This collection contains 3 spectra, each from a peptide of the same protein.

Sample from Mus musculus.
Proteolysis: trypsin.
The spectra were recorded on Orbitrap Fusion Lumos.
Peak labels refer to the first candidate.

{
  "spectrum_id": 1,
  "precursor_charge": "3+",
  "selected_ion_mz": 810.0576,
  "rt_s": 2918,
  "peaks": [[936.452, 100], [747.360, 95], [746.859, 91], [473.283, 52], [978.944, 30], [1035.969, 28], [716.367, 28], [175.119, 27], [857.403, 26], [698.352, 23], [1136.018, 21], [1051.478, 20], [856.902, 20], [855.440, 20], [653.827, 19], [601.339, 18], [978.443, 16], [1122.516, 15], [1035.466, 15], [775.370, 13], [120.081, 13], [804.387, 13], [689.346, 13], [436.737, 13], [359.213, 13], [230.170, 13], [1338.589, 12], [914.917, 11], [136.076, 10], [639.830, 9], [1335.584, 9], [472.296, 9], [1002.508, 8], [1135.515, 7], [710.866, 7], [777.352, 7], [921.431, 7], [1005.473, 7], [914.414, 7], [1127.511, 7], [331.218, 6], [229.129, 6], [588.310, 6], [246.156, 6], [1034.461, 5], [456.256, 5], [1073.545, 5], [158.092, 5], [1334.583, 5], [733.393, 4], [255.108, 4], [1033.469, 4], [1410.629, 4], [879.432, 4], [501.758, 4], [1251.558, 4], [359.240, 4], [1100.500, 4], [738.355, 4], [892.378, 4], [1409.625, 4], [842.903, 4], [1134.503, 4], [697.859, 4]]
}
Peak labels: 175.119 = y1 +R, 246.156 = y2 +A, 359.240 = y3 +I, 473.283 = y4 +N, 588.310 = y5 +D, 879.432 = y7 +YQ, 936.452 = y8 +G, 1051.478 = y9 +N(+0.98), 1122.516 = y10 +A, 1251.558 = y11 +E, 1338.589 = y12 +S, 1409.625 = y13 +A, 914.414 = y16++ +DRF, 978.944 = y17++ +E, 359.213 = b1 +(+229.16)-E, 472.296 = b2 +L, 601.339 = b3 +E, 716.367 = b4 +D, 436.737 = b5++ +R, 653.827 = b9++, 689.346 = b10++ +A, 746.859 = b11++ +N(+0.98), 775.370 = b12++ +G, 856.902 = b13++ +Y, 978.443 = b15++ +QD, 1035.466 = b16++ +N, 158.092 = y1-NH3, 229.129 = y2-NH3, 456.256 = y4-NH3, 1033.469 = y9-H2O, 1034.461 = y9-NH3, 698.352 = b4-H2O, 855.440 = b5-NH3, 1002.508 = b6-NH3, 501.758 = b6-NH3++, 1073.545 = b7-NH3, 331.218 = a1, 804.387 = p-NH3+++, 120.081 = imm. F, 136.076 = imm. Y, 230.170 = tag ion, 747.360 = b11++ isotope, 857.403 = b13++ isotope, 914.917 = y16++ isotope, 1035.969 = b16++ isotope, 1410.629 = y13 isotope
Sequence: (+229.16)-ELEDRFASEAN(+0.98)GYQDNIAR, 99%

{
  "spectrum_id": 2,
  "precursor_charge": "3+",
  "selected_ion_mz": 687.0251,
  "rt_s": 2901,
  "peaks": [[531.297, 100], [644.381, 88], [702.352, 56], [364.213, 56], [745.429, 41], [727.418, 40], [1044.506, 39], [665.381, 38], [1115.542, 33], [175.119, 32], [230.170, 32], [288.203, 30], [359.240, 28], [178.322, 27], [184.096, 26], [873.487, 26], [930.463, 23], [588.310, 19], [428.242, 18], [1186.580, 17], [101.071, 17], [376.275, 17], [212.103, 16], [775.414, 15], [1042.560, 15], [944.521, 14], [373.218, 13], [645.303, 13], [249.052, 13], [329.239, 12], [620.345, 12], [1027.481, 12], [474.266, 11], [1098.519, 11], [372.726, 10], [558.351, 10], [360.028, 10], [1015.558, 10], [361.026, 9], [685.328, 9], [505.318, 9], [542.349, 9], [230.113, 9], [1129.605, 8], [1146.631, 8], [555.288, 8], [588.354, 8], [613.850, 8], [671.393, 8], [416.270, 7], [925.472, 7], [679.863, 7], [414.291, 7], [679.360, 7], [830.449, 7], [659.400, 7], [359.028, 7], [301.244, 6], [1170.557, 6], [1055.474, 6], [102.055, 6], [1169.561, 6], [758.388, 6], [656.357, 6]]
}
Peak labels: 175.119 = y1 +R, 288.203 = y2 +L, 359.240 = y3 +A, 474.266 = y4 +D, 588.310 = y5 +N, 702.352 = y6 +N, 930.463 = y7 +K(+100.02), 1044.506 = y8 +N, 1115.542 = y9 +A, 1186.580 = y10 +A, 329.239 = b1 +(+229.16)-V, 416.270 = b2 +S, 531.297 = b3 +D, 644.381 = b4 +L, 745.429 = b5 +T, 873.487 = b6 +Q, 944.521 = b7 +A, 1015.558 = b8 +A, 1129.605 = b9 +N, 679.360 = b10++ +K(+100.02), 685.328 = y6-NH3, 1027.481 = y8-NH3, 1098.519 = y9-NH3, 1169.561 = y10-NH3, 727.418 = b5-H2O, 301.244 = a1, 212.103 = int. TQ-H2O, 230.113 = int. TQ, 101.071 = imm. Q, 230.170 = tag ion, 679.863 = b10++ isotope, 1170.557 = y10-NH3 isotope
Sequence: (+229.16)-VSDLTQAANK(+100.02)NNDALR, 90%

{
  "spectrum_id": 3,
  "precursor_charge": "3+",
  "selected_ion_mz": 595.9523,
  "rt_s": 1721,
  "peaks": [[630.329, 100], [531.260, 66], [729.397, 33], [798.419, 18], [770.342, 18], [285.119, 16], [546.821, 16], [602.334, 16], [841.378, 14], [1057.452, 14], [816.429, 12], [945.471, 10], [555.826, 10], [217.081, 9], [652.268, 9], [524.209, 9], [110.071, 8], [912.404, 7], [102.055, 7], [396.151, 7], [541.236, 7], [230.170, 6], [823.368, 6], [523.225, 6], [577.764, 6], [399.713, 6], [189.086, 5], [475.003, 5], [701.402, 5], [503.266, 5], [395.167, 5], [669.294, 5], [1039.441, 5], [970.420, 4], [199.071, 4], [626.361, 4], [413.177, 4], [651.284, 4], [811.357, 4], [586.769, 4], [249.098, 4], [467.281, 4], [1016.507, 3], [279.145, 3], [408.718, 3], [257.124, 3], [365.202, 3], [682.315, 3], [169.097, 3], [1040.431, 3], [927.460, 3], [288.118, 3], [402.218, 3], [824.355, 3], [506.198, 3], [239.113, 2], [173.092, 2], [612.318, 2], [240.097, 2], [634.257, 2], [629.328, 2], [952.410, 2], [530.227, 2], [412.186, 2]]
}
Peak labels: 285.119 = y2 +HE, 413.177 = y3 +Q, 541.236 = y4 +Q, 669.294 = y5 +Q, 770.342 = y6 +T, 841.378 = y7 +A, 970.420 = y8 +E, 1057.452 = y9 +S, 402.218 = b2 +(+229.16)-DG, 531.260 = b3 +E, 630.329 = b4 +V, 729.397 = b5 +V, 816.429 = b6 +S, 945.471 = b7 +E, 1016.507 = b8 +A, 395.167 = y3-H2O, 396.151 = y3-NH3, 523.225 = y4-H2O, 524.209 = y4-NH3, 651.284 = y5-H2O, 652.268 = y5-NH3, 823.368 = y7-H2O, 824.355 = y7-NH3, 412.186 = y7-H2O++, 952.410 = y8-H2O, 1039.441 = y9-H2O, 1040.431 = y9-NH3, 612.318 = b4-H2O, 798.419 = b6-H2O, 927.460 = b7-H2O, 503.266 = a3, 602.334 = a4, 701.402 = a5, 173.092 = int. AT, 189.086 = int. SE-CO, 199.071 = int. SE-H2O, 217.081 = int. SE, 257.124 = int. QQ, 288.118 = int. SEA, 102.055 = imm. E, 110.071 = imm. H, 230.170 = tag ion
Sequence: (+229.16)-DGEVVSEATQQQHE, 99%

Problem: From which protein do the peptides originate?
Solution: Desmin (Des, P31001).

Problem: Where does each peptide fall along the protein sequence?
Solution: VSDLTQAANKNNDALR (299-314), ELEDRFASEANGYQDNIAR (350-368), DGEVVSEATQQQHE (454-467).

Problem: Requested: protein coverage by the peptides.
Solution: 49 of 469 residues; coverage 10%.